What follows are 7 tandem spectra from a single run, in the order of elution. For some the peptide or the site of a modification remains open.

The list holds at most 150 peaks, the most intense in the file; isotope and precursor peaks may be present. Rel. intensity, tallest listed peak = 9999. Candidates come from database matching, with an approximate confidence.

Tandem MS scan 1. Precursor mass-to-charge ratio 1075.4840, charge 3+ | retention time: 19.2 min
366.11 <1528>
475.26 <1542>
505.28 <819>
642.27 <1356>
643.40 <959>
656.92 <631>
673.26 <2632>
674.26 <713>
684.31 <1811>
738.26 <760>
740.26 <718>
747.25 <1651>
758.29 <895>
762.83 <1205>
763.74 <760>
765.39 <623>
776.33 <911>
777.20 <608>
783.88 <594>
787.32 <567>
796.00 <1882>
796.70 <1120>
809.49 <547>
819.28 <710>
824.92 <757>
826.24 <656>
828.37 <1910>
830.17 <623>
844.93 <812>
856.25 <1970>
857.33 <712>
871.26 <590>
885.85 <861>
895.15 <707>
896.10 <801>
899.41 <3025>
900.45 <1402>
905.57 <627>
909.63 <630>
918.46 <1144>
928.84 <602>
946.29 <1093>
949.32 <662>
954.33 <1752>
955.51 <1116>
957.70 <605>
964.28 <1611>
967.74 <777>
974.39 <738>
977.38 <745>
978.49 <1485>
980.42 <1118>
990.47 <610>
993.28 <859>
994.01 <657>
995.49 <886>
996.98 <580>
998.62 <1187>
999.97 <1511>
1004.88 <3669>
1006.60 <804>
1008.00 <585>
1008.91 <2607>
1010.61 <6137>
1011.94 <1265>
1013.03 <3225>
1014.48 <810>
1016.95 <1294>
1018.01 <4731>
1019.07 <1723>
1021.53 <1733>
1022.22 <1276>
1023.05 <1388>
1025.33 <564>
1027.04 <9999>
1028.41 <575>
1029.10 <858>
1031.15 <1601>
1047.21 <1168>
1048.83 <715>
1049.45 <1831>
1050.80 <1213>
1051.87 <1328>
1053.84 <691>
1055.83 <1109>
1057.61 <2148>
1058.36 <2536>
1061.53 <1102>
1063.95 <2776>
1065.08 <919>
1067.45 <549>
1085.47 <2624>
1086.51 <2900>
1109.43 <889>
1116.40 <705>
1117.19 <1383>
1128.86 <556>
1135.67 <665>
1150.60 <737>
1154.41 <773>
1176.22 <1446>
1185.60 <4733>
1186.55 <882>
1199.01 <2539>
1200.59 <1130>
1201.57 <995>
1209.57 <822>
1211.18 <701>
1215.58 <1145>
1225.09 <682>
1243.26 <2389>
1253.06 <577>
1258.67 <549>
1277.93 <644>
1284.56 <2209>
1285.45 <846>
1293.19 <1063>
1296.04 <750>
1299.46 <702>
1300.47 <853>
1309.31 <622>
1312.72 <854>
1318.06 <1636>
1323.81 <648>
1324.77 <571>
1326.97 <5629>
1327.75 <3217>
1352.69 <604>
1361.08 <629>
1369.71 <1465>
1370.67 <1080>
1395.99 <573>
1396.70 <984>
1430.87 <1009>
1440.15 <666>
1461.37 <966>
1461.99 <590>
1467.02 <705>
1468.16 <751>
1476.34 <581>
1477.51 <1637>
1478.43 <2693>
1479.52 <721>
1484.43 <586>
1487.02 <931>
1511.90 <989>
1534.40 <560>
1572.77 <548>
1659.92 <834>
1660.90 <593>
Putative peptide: (+304.21)-TS(+79.97)PADHGGSVGSESGGSAVDSVAGEHSVSGR
How sure: low
Alternative assignments: (+304.21)-TSPADHGGSVGSESGGS(+79.97)AVDSVAGEHSVSGR (very low); (+304.21)-TSPADHGGSVGSES(+79.97)GGSAVDSVAGEHSVSGR (very low); (+304.21)-TSPADHGGSVGS(+79.97)ESGGSAVDSVAGEHSVSGR (very low)
The fragments leave the site open.
Precursor neutral mass: 3223.430 Da
Peak labels for the leading candidate: 505.28 = y5; 642.27 = y6; 828.37 = y8; 899.41 = y9; 1085.47 = y11; 1200.59 = y12; 1299.46 = y13; 1116.40 = y25++; 1326.97 = y29++; 856.25 = b5; 993.28 = b6; 1013.03 = b19++; 1199.01 = b23++; 980.42 = y10-H2O; 1067.45 = y11-H2O; 475.26 = b2-H3PO4; 1021.53 = b20-H3PO4++; 1061.53 = b20-H2O++; 758.29 = b5-H3PO4 or y16++; 998.62 = y10 or b29+++; 857.33 = b5 isotope; 900.45 = y9 isotope; 1201.57 = y12 isotope

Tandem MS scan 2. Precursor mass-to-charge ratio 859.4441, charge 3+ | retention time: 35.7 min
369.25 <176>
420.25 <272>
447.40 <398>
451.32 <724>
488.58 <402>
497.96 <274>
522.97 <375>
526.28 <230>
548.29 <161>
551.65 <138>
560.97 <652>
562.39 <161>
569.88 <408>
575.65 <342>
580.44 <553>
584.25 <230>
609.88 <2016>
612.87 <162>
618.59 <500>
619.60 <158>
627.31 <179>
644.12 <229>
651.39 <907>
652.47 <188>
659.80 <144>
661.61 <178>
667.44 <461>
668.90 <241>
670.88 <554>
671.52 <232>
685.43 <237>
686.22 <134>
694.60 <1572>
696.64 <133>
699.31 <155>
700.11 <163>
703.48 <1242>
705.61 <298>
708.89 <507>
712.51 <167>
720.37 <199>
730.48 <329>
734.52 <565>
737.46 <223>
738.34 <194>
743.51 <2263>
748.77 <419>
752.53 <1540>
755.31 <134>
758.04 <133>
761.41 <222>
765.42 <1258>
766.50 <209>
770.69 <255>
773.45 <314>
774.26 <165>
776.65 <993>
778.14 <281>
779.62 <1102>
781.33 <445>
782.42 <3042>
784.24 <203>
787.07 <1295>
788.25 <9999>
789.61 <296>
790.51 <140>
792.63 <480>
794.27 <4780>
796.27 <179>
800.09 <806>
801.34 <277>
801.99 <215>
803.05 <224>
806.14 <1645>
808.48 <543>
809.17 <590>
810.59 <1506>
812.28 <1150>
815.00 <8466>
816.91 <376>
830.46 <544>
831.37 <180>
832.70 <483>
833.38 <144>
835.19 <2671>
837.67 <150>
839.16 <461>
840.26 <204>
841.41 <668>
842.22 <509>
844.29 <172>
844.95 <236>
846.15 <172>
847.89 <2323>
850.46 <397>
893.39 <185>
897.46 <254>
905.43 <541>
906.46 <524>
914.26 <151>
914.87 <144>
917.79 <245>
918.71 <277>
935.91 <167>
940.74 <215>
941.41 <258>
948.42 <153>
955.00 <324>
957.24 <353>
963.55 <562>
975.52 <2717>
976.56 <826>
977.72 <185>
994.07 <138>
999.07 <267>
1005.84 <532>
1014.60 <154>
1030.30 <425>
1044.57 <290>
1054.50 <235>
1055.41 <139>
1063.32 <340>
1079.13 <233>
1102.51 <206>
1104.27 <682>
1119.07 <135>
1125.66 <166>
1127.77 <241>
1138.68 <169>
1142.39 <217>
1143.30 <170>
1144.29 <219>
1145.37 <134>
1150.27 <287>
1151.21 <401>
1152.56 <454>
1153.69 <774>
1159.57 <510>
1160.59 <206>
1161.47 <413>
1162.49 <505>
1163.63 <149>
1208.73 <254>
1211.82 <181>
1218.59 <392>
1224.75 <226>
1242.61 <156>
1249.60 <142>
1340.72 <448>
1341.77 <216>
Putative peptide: (+304.21)-K(+304.21)SS(+79.97)TGSPTS(+79.97)PINAEK(+304.21)
How sure: low
Alternative assignments: (+304.21)-K(+304.21)S(+79.97)STGSPTS(+79.97)PINAEK(+304.21) (very low); (+304.21)-K(+304.21)SST(+79.97)GSPTS(+79.97)PINAEK(+304.21) (very low); (+304.21)-K(+304.21)SSTGS(+79.97)PTS(+79.97)PINAEK(+304.21) (very low)
The fragments leave the site open.
Precursor neutral mass: 2575.310 Da
Peak labels for the leading candidate: 451.32 = y1; 580.44 = y2; 651.39 = y3; 765.42 = y4; 975.52 = y6; 1340.72 = y9; 737.46 = b1; 1044.57 = y7-H3PO4; 668.90 = b8-H3PO4++; 752.53 = b9-H3PO4++; 652.47 = y3 isotope; 766.50 = y4 isotope; 976.56 = y6 isotope; 1341.77 = y9 isotope

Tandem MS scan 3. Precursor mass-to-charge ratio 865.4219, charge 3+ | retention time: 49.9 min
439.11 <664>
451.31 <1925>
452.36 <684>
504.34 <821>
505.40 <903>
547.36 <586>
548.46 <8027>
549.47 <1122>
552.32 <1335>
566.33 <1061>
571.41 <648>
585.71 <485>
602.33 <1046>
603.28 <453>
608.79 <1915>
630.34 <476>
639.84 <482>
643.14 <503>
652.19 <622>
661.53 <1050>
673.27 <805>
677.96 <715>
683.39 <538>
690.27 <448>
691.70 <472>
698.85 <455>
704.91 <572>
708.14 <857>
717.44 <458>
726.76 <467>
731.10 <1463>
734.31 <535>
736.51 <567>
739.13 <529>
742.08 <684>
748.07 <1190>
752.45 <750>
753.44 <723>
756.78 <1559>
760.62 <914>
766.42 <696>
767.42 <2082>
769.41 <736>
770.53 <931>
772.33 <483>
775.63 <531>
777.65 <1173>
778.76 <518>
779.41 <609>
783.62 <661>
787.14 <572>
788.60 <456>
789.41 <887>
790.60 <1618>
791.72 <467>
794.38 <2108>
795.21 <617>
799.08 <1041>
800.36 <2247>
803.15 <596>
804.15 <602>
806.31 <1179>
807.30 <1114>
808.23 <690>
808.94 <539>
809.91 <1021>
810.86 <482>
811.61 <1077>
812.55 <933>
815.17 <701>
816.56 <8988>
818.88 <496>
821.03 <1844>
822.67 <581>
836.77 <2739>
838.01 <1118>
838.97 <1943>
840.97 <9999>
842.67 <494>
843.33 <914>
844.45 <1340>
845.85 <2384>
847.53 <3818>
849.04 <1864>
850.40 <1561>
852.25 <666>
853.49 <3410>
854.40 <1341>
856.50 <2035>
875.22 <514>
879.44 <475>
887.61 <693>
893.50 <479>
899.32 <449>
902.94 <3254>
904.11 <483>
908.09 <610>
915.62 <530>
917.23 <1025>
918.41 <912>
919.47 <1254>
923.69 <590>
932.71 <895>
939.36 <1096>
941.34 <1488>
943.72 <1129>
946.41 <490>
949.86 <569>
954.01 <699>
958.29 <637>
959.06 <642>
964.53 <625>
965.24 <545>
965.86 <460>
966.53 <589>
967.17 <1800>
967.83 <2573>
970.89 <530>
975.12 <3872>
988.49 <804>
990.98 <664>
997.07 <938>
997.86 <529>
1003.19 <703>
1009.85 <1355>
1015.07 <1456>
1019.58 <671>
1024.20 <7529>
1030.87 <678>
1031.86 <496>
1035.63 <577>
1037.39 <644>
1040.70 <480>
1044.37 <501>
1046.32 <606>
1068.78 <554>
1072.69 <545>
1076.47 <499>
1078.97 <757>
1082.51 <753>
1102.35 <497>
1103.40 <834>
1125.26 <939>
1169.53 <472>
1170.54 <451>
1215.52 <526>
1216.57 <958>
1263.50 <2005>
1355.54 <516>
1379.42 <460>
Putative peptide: (+304.21)-IASETHSEGS(+79.97)EYEELPK(+304.21)
How sure: moderate
Alternative assignments: (+304.21)-IASETHS(+79.97)EGSEYEELPK(+304.21) (very low)
The fragments leave the site open.
Precursor neutral mass: 2593.244 Da
Peak labels for the leading candidate: 451.31 = y1; 548.46 = y2; 661.53 = y3; 790.60 = y4; 919.47 = y5; 943.72 = b6; 1216.57 = b9; 608.79 = b9++; 756.78 = b11++; 902.94 = b13++; 967.83 = b14++; 1024.20 = b15++; 777.65 = y11-H3PO4++; 708.14 = b11-H3PO4++; 748.07 = b11-H2O++; 975.12 = b15-H3PO4++; 452.36 = y1 isotope; 549.47 = y2 isotope; 791.72 = y4 isotope

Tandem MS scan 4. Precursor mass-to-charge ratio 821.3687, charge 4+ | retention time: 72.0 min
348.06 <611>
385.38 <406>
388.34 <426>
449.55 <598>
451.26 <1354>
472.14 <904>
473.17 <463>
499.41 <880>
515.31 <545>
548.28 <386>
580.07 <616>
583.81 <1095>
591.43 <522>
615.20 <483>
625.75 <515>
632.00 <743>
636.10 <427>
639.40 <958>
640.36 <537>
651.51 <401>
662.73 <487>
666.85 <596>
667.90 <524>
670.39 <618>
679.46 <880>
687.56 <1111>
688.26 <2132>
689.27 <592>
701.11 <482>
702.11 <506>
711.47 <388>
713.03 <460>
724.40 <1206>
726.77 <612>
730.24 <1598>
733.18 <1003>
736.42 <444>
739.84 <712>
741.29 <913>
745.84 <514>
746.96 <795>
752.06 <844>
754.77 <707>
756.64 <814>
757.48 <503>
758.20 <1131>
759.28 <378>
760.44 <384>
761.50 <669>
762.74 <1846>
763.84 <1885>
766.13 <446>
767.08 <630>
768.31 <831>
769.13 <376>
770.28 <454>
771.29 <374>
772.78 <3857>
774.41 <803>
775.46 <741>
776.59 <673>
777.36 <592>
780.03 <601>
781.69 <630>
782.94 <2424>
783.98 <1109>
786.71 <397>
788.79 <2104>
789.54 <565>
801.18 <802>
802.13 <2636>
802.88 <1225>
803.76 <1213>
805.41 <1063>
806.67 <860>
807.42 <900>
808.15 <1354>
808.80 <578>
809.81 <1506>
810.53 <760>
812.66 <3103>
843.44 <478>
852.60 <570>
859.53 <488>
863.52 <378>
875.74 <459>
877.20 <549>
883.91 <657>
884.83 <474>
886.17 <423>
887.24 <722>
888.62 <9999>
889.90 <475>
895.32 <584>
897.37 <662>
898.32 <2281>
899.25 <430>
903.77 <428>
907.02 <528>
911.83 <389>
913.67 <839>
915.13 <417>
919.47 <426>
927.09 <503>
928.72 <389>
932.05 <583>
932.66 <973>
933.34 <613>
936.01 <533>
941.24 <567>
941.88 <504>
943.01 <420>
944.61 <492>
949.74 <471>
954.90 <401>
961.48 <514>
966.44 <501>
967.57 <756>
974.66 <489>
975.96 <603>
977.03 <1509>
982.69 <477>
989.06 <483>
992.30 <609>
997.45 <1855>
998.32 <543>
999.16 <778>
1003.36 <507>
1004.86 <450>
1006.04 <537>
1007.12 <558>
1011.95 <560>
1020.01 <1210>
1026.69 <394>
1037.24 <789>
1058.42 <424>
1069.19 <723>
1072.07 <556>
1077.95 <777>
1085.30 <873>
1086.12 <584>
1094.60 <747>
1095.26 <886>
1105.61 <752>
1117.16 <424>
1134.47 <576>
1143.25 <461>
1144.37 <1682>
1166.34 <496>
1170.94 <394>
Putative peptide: (+304.21)-YSDVEVPAS(+79.97)VTGHSFASDGDSGTC(+57.02)SPLR
How sure: low
Alternative assignments: (+304.21)-YSDVEVPASVTGHS(+79.97)FASDGDSGTC(+57.02)SPLR (very low); (+304.21)-YSDVEVPASVTGHSFASDGDSGTC(+57.02)S(+79.97)PLR (very low); (+304.21)-YSDVEVPASVTGHSFASDGDS(+79.97)GTC(+57.02)SPLR (very low)
The fragments leave the site open.
Precursor neutral mass: 3281.446 Da
Peak labels for the leading candidate: 472.14 = y4; 733.18 = y6; 1095.26 = y21++; 670.39 = b3; 997.45 = b6; 898.32 = b5 or b14-H2O++; 998.32 = b6 isotope

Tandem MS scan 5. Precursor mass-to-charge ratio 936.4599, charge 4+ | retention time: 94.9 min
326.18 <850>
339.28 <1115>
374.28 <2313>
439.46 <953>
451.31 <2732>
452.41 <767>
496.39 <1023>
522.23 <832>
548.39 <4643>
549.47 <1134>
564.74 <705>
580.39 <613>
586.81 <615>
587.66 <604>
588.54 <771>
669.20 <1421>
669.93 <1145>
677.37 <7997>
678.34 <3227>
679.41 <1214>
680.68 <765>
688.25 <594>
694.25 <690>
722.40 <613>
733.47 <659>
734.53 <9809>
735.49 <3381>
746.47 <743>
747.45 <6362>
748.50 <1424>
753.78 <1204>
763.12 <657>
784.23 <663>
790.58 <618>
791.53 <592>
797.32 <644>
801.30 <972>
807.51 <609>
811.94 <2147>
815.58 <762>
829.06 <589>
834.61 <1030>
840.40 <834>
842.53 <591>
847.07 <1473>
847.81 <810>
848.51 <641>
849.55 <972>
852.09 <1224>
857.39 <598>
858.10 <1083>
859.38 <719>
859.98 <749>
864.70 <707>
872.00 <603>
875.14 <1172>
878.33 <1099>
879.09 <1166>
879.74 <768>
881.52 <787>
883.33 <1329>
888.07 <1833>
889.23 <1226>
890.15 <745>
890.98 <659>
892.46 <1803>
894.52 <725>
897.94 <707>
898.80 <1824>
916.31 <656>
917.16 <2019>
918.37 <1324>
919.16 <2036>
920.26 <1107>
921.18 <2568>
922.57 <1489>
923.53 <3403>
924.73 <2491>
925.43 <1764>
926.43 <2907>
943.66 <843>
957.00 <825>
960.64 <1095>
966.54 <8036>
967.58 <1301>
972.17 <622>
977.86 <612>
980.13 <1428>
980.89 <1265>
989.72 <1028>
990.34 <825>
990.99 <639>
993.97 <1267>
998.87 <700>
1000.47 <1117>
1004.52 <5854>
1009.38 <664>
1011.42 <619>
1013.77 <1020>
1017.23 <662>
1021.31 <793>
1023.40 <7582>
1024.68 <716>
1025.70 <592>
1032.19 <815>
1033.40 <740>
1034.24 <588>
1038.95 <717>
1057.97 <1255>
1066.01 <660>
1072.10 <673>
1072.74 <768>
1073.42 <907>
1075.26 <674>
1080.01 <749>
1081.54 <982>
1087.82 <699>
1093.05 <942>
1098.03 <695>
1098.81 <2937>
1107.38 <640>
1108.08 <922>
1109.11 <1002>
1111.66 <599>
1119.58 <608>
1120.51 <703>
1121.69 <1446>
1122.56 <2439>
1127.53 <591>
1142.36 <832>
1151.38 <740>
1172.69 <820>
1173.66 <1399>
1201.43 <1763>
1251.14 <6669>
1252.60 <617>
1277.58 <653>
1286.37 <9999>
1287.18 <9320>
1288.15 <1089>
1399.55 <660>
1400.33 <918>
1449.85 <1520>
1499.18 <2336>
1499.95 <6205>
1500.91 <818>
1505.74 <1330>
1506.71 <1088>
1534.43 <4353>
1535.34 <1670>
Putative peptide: (+304.21)-ETTSHNS(+79.97)LTTPC(+57.02)YTPYYVAPEVLGPEK(+304.21)
How sure: very low
Alternative assignments: (+304.21)-ETTS(+79.97)HNSLTTPC(+57.02)YTPYYVAPEVLGPEK(+304.21) (very low); (+304.21)-ETT(+79.97)SHNSLTTPC(+57.02)YTPYYVAPEVLGPEK(+304.21) (very low); (+304.21)-ET(+79.97)TSHNSLTTPC(+57.02)YTPYYVAPEVLGPEK(+304.21) (very low)
The fragments leave the site open.
Precursor neutral mass: 3741.810 Da
Peak labels for the leading candidate: 451.31 = y1; 580.39 = y2; 677.37 = y3; 339.28 = y3++; 734.53 = y4; 1172.69 = y8; 883.33 = y13++; 989.72 = b14++; 1119.58 = b16++; 1286.37 = b19++; 522.23 = b7-H3PO4++; 1201.43 = b17++ or b18-H3PO4++; 452.41 = y1 isotope; 678.34 = y3 isotope; 735.49 = y4 isotope

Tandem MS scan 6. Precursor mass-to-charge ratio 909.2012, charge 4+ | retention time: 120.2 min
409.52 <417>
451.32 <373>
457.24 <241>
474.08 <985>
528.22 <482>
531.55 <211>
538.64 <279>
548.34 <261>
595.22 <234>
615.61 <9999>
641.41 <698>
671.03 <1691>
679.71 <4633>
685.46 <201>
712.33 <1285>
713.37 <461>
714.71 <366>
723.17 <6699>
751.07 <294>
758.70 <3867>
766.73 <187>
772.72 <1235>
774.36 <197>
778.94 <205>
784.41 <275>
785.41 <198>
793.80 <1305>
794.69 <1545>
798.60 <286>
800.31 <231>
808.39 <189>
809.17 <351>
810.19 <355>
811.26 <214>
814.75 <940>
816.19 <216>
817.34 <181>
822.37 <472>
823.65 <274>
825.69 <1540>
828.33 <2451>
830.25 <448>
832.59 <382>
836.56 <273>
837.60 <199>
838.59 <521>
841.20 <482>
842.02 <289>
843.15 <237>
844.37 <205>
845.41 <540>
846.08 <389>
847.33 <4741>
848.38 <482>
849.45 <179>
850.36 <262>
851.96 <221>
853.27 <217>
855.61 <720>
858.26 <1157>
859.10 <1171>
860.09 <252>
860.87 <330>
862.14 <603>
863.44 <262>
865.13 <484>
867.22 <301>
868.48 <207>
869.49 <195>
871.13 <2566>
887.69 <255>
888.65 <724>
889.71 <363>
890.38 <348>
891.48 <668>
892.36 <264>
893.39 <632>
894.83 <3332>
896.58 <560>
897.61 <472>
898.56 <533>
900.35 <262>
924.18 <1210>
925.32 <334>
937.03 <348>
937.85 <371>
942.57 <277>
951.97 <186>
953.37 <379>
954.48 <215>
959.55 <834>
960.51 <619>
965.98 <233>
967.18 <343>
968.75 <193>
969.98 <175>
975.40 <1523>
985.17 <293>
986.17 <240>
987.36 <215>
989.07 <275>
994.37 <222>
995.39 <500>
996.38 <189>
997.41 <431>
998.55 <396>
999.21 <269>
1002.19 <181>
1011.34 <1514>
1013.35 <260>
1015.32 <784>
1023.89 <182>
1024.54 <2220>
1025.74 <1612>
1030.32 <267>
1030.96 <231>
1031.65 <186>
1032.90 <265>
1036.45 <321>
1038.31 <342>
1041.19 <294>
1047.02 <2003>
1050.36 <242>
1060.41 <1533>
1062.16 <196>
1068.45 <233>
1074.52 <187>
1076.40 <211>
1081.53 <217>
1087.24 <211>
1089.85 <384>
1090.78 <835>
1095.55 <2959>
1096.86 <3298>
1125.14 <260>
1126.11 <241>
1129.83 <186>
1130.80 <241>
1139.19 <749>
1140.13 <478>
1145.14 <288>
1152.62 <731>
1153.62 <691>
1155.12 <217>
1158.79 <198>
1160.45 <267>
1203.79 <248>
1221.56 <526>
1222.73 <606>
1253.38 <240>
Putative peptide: (+42.01)-ADEVALALQAAGS(+79.97)PSAAAAMEAASQPADEPLRK(+304.21)
How sure: high
Alternative assignments: (+42.01)-ADEVALALQAAGSPS(+79.97)AAAAMEAASQPADEPLRK(+304.21) (very low)
The fragments leave the site open.
Mods: acetylation on the N-terminus, phosphorylation on S13 and a TMTpro tag on K33
Precursor neutral mass: 3632.776 Da
Peak labels for the leading candidate: 451.32 = y1; 474.08 = y5++; 615.61 = y8++; 679.71 = y9++; 723.17 = y10++; 758.70 = y11++; 924.18 = y14++; 959.55 = y15++; 772.72 = y20+++; 828.33 = y21+++; 847.33 = y22+++; 871.13 = y23+++; 457.24 = b4; 528.22 = b5; 641.41 = b6; 712.33 = b7; 1152.62 = b12; 859.10 = b18++; 975.40 = b21-H3PO4++; 1011.34 = b22-H3PO4++; 894.83 = b19++ or y24+++; 1024.54 = b10 or b21++; 1095.55 = b11 or b23++; 713.37 = b7 isotope

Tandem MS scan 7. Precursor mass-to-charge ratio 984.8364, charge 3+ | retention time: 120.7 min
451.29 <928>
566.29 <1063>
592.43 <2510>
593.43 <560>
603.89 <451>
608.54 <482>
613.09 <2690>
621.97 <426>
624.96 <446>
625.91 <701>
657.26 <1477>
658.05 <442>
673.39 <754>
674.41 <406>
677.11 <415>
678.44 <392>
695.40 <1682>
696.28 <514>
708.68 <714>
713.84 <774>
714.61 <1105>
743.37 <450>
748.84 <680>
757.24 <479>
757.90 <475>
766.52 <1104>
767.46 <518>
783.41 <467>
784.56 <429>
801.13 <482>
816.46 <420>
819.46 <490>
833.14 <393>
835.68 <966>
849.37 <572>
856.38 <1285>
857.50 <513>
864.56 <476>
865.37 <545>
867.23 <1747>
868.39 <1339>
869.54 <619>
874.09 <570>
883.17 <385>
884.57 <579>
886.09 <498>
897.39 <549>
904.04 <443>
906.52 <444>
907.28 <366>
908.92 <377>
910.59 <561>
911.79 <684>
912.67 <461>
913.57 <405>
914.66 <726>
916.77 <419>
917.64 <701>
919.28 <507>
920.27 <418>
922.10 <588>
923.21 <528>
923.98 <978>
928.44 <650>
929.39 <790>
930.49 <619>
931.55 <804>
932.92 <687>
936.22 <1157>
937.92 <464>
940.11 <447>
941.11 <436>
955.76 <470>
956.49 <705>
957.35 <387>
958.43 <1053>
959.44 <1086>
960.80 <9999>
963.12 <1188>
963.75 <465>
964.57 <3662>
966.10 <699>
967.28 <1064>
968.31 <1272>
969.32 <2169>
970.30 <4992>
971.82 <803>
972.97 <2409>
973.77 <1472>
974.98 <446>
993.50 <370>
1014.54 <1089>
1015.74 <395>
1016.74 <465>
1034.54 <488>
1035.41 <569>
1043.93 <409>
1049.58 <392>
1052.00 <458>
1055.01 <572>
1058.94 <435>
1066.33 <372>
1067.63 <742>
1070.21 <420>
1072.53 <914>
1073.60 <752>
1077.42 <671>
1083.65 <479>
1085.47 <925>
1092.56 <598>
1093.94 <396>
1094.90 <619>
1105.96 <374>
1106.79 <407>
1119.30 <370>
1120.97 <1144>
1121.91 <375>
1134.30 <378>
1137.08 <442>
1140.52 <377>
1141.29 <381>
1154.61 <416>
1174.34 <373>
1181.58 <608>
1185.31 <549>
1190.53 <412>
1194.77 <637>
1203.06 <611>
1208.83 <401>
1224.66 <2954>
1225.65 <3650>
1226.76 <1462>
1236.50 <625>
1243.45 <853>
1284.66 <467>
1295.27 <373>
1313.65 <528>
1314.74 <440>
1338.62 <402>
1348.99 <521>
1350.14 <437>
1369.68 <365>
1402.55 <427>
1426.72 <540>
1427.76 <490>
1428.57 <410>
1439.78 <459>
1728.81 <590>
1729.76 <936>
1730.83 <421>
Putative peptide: (+304.21)-SSLPS(+79.97)PMSAALSSQPLFTAEDK(+304.21)
How sure: high
Alternative assignments: (+304.21)-SSLPSPMS(+79.97)AALSSQPLFTAEDK(+304.21) (very low)
The fragments leave the site open.
Mods: a TMTpro tag on the N-terminus, phosphorylation on S5 and a TMTpro tag on K22
Precursor neutral mass: 2951.487 Da
Peak labels for the leading candidate: 451.29 = y1; 566.29 = y2; 695.40 = y3; 766.52 = y4; 1014.54 = y6; 1224.66 = y8; 613.09 = y8++; 1439.78 = y10; 592.43 = b3; 856.38 = b5; 1313.65 = b10; 657.26 = b10++; 1426.72 = b11; 1728.81 = b14; 970.30 = b16++; 960.80 = b16-H2O++; 593.43 = b3 isotope; 696.28 = y3 isotope; 767.46 = y4 isotope; 857.50 = b5 isotope; 1314.74 = b10 isotope; 1427.76 = b11 isotope

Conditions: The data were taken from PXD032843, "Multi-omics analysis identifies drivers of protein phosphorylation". Sample species: Mus musculus. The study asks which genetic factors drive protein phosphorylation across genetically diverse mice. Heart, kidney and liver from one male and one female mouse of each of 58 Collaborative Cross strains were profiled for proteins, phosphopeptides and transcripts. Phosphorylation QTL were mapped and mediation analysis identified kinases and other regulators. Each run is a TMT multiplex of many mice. Recorded for this sample: strain: Collaborative Cross strains (mixed in multiplex); material: kidney; treatment: fasted 6 hours; extract: Fe-NTA phosphopeptide enrichment; multiplexed samples: male and female mice of 58 Collaborative Cross strains plus pooled reference. The sample was digested using trypsin. Fragmentation type: CID. Fragment m/z values are accurate only to about 0.5.